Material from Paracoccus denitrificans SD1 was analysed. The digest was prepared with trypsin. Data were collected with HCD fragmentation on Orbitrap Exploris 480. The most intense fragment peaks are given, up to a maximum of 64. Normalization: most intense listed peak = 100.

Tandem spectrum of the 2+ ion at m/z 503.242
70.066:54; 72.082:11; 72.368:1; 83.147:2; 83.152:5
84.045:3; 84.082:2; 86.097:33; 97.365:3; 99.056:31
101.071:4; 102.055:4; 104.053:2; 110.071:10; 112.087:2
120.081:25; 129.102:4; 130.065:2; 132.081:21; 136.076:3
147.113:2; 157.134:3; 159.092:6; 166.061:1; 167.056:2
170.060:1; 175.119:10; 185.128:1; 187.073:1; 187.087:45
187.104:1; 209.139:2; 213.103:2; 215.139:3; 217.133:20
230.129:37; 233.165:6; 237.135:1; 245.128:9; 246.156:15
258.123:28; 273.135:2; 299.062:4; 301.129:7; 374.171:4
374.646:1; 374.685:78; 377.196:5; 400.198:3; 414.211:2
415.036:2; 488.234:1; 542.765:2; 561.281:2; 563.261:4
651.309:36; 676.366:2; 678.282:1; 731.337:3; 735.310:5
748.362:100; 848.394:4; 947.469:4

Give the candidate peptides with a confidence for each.
  AWPFEEAR - 0.90

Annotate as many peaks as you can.
175.119 is y1; 246.156 is y2; 651.309 is y5; 748.362 is y6; 374.685 is y6^2; 258.123 is b2; 731.337 is y6-NH3; 230.129 is a2; 217.133 is internal PF-CO; 245.128 is internal PF; 374.171 is internal PFE; 70.066 is immonium P; 84.045 is immonium E-H2O; 102.055 is immonium E; 112.087 is immonium R-NH3; 120.081 is immonium F; 159.092 is immonium W